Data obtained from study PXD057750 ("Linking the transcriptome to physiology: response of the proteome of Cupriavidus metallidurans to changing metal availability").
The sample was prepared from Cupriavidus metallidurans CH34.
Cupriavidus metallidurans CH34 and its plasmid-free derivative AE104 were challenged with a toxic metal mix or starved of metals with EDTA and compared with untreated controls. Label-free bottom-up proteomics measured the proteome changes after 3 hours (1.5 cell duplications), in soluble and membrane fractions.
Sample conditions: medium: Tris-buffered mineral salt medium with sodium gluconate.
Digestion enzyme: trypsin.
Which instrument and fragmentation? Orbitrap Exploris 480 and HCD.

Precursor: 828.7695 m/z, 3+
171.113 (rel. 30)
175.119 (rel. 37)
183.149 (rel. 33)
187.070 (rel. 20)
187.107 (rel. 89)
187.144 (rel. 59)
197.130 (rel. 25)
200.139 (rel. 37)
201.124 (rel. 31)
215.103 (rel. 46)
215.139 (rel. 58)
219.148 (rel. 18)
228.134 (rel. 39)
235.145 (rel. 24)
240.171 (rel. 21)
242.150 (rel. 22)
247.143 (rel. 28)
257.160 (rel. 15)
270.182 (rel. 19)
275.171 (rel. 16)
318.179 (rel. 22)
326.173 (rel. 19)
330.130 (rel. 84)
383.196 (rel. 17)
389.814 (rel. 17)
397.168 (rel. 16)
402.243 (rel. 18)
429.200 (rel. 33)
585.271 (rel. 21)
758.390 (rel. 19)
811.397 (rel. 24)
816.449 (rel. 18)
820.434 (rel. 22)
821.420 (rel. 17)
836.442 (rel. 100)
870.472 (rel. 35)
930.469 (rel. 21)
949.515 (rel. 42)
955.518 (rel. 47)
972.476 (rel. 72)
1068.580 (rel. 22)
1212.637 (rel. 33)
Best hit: DVDVFVAVAAVADWRPAEVAQQK
P(correct): 90%
Modified residues: none
Theoretical neutral mass: 2483.2809 Da
Error: +2.3 ppm
Matched intensity: 33%
Protein's organism: Cupriavidus metallidurans
Neutral mass: 2483.287 Da
Order not shown by the fragments: D1-V2, F5-V8, A9-D13, W14-R15, P16-Q21, Q22-K23
Fragment matches: {"187.107": "a2", "215.103": "b2", "242.150": "int AVA", "257.160": "y2-H2O", "270.182": "int VAV", "275.171": "y2", "318.179": "int FVA", "330.130": "b3", "429.200": "b4", "820.434": "y15(2+)", "870.472": "y8", "1068.580": "b11-H2O", "1212.637": "y10"}